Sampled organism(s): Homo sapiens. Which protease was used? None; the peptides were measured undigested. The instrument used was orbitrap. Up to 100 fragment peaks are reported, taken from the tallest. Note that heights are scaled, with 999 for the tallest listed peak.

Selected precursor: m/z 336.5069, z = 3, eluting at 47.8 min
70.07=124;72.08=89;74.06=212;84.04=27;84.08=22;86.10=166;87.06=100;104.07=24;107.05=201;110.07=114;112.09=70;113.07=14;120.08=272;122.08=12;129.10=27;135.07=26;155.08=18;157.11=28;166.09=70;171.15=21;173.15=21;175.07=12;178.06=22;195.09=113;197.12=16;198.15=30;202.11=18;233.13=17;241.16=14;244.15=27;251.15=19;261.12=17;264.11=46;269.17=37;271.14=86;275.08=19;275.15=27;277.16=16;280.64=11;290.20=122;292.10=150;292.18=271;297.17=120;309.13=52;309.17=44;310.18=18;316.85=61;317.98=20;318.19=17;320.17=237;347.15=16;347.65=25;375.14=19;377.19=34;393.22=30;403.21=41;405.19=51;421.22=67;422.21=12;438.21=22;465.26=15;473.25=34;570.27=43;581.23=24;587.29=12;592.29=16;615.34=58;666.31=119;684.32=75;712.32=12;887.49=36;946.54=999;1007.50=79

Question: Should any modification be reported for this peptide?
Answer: No modifications to list.

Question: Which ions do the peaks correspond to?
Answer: 120.08 [imm(F)]; 292.18 [a2]; 320.17 [b2]; 74.06 [imm(T)]; 86.10 [imm(L/I)]; 110.07 [imm(H)]; 87.06 [imm(N)]; 1007.50 [prec]; 112.09 [imm(R-NH3)]; 166.09 [y1]; 421.22 [b3]; 309.13 [NGH internal]; 570.27 [y5-NH3]; 403.21 [b3-H2O]; 473.25 [y4]; 393.22 [a3]; 202.11 [b3-H2O++]; 592.29 [b5]; 422.21 [NGHL internal]; 712.32 [b6-NH3]

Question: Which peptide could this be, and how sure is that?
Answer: RYTNGHLF
Posterior probability: 0.99
Alternatives: none found

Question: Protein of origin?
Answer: Rho guanine nucleotide exchange factor 2 (ARHGEF2, Q92974), residues 35 to 42.